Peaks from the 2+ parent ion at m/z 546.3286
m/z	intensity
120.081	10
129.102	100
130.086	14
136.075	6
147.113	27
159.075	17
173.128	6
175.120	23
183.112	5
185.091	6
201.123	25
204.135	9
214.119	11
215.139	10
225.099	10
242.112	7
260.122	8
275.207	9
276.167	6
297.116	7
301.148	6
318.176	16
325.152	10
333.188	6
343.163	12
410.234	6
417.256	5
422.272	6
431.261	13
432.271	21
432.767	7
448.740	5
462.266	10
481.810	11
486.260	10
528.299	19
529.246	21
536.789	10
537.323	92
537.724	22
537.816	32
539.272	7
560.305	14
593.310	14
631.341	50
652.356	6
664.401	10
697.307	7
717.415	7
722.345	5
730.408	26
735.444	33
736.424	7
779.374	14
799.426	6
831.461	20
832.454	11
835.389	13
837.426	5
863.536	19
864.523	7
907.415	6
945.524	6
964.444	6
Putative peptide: EVKAEIFKK
Probability correct: 0.99
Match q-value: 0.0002
Source protein: Small ribosomal subunit protein uS15 (rpsO, F0RB85)
Protein's organism: Cellulophaga lytica
Stretches of unproven order: E5-I6
Labelled peaks:
147.11	y(1)+
275.21	y(2)+
422.27	y(3)+
664.40	y(5)+
735.44	y(6)+
863.54	y(7)+
432.27	y(7)++
481.81	y(8)++
945.52	b(8)+
129.10	y(1)-H2O+
130.09	y(1)-NH3+
717.42	y(6)-H2O+
410.23	b(4)-H2O+
539.27	b(5)-H2O+
652.36	b(6)-H2O+
799.43	b(7)-H2O+
201.12	a(2)+
537.32	precursor-H2O++
537.82	precursor-NH3++
120.08	imm F
Probably co-isolated: TGTTVAEINGK, charge 2, m/z 545.79; its peaks: b(2)+ 159.08, y(2)+ 204.14, b(3)+ 260.12, y(3)+ 318.18, y(4)+ 431.26, y(5)+ 560.31, y(6)+ 631.34, y(7)+ 730.41, y(8)+ 831.46

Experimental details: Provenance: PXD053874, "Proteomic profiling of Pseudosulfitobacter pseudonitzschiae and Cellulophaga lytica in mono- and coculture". The study's record names Cellulophaga lytica and Pseudosulfitobacter pseudonitzschiae. The sample: material: cells from agar colonies; medium: RMAR agar (1.2% agar). Protease used: trypsin. Acquired on Orbitrap Exploris 480 with HCD.